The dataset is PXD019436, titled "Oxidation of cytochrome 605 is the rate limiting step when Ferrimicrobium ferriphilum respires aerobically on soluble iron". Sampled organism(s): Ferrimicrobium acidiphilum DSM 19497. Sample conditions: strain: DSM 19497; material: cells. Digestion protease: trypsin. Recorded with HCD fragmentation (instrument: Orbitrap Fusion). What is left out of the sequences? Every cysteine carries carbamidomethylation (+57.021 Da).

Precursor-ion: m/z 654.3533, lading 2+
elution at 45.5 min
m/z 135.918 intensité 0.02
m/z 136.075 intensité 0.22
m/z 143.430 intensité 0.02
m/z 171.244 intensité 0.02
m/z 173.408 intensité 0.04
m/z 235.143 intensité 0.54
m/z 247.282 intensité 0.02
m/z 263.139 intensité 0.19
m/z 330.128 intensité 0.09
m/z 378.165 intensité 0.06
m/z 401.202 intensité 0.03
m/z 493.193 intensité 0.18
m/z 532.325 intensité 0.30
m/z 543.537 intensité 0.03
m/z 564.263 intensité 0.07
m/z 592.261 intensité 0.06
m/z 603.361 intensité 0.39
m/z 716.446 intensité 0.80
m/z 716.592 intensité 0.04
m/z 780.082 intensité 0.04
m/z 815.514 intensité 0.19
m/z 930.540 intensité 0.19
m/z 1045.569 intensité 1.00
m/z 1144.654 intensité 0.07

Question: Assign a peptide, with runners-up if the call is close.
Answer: YVDDVLAPFIR, 0.99

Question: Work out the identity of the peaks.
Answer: 532.33 (y4); 603.36 (y5); 716.45 (y6); 815.51 (y7); 930.54 (y8); 1045.57 (y9); 263.14 (b2); 378.17 (b3); 493.19 (b4); 592.26 (b5); 235.14 (a2); 564.26 (a5); 330.13 (int VDD); 136.08 (imm Y)

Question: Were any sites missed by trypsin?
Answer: None were missed.

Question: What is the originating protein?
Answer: Acyl-CoA dehydrogenase (mmgC5, A0A0D8FRJ7), residues 8 to 18.